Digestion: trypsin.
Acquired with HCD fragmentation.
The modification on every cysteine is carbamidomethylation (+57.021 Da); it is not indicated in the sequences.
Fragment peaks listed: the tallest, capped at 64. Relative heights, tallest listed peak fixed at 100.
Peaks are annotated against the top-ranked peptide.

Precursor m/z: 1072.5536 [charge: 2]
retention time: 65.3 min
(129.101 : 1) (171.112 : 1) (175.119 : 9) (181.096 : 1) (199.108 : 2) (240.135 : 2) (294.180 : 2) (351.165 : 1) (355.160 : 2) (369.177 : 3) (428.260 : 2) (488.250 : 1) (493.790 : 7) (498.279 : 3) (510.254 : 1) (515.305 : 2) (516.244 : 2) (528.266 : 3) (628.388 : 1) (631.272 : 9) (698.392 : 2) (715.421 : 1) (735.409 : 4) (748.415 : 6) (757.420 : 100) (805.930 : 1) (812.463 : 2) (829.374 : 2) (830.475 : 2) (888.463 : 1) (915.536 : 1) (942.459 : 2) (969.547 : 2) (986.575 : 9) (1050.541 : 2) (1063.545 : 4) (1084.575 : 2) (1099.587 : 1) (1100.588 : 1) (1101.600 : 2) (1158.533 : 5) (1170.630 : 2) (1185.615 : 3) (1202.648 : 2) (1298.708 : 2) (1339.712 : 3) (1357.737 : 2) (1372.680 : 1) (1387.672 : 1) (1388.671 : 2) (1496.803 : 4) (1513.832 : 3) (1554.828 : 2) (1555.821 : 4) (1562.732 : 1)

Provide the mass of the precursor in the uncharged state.
2143.093 Da, the result of (m/z minus 1.00728) times 2.

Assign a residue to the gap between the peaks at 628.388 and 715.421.
Subtraction gives 87.033, which matches the residue mass of serine (S) (87.032).

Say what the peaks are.
internal PT-CO 171.11
y(1) 175.12
internal PT-H2O 181.10
internal PT 199.11
b(2) 240.14
b(3)-H2O 351.17
b(3) 369.18
a(4) 488.25
y(9) 2+ 493.79
y(4)-NH3 498.28
y(4) 515.31
b(4) 516.24
internal PTITD 528.27
y(5) 628.39
b(5) 631.27
y(6)-NH3 698.39
y(6) 715.42
y(14)-H2O 2+ 748.42
y(14) 2+ 757.42
y(15)-H2O 2+ 805.93
b(7) 829.37
y(16) 2+ 888.46
y(8) 915.54
b(8) 942.46
y(9)-NH3 969.55
y(9) 986.58
p-H2O 2+ 1063.55
y(10)-NH3 1084.58
y(10) 1101.60
b(10) 1158.53
y(11)-NH3 1185.62
y(11) 1202.65
y(12)-NH3 1298.71
y(14)-NH3 1496.80
y(14) 1513.83

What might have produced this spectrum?
[Gln->pyro-Glu]-QKEFDPTITDASLSLPSRR, probability 99%

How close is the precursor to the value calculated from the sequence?
The deviation from the calculated m/z of 1072.5527 is +0.8 ppm.

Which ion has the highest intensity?
Identity of m/z 757.420: y(14) 2+ - the last 14 residues (PTITDASLSLPSRR), charge 2+.

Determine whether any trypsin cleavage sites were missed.
The count is 2, after K2 and R18.

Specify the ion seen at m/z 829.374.
The identity of the m/z 829.374 peak is b(7): the first 7 residues (QKEFDPT), charge 1+.